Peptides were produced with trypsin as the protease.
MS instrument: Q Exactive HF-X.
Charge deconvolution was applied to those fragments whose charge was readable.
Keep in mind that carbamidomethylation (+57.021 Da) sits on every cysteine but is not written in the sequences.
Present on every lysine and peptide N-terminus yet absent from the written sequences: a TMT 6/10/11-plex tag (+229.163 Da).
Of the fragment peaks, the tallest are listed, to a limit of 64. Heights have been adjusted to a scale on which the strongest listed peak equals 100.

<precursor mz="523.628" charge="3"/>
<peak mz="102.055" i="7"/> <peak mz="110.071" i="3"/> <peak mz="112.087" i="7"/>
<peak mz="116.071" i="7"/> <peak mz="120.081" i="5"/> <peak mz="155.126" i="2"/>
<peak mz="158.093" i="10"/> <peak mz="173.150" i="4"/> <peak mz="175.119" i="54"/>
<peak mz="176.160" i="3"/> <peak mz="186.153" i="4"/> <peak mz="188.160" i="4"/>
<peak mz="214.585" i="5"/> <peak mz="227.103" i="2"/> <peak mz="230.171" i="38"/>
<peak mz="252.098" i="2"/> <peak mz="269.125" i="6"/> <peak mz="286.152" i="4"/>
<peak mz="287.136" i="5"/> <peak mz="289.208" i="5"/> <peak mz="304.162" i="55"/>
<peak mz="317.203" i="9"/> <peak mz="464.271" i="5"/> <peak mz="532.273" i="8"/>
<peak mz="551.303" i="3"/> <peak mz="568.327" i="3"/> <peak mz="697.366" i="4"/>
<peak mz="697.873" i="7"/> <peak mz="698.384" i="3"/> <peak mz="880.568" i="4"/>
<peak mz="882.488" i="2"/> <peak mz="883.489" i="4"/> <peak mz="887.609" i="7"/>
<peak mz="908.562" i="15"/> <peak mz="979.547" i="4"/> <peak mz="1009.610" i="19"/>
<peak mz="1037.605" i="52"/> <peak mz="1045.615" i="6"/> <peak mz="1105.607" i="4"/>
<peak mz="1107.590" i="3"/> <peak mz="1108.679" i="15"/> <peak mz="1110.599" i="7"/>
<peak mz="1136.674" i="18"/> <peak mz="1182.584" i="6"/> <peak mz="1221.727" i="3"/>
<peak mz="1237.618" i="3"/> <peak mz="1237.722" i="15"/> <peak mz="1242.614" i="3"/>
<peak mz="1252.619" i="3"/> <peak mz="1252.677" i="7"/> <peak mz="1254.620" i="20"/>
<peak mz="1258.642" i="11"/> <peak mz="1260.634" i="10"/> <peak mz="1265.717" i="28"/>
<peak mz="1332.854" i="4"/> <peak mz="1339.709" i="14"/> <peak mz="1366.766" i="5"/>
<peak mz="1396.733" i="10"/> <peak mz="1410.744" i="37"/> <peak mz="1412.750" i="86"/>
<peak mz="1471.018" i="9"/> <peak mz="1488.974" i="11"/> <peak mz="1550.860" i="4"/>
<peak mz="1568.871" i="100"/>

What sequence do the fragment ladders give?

Precursor m/z = 523.628, charge = 3+, neutral mass = 1567.862 Da.

In the y series, reading runs from the C-terminus and begins at water plus a proton (19.018):
y1 175.119: +156.101 = R
y2 304.162: +129.043 = E
y4 532.273: +228.111 = a gap that could be D + L/I, or E + V, or M + P
y ion 1105.607: +573.334 = an open gap
y ion 1252.677: +147.070 = F
From the final y ion to the full peptide (MH+): 316.19 = S with the terminal +229.16

b ladder, read from the N-terminal end, beginning with a proton (1.007):
b1 317.203: +316.196 = S with the terminal +229.16
b2 464.271: +147.068 = F
b3 551.303: +87.032 = S
b4 908.562: +357.259 = K(+229.16)
b5 1037.605: +129.043 = E
b6 1136.674: +99.069 = V
b7 1265.717: +129.043 = E
From the last b ion up to MH+ less water: 285.14 = a gap that could be E + R, or V + W

The peptide matched here is SFSKEVEER; its mass is calculated as 1567.861 Da.

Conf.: 99%
Peak identities:
parent: 1568.871
y2: 304.162
y1: 175.119
b5: 1037.605
whole tag: 230.171
b7: 1265.717
a5: 1009.610
b6: 1136.674
b4: 908.562
a7: 1237.722
a6: 1108.679
y1-NH3: 158.093
b1: 317.203
y4: 532.273
immonium R-NH3: 112.087
immonium E: 102.055
y8: 1252.677
y2-NH3: 287.136
immonium F: 120.081
b2: 464.271
a1: 289.208
y7: 1105.607
y2-H2O: 286.152
a4: 880.568
b3: 551.303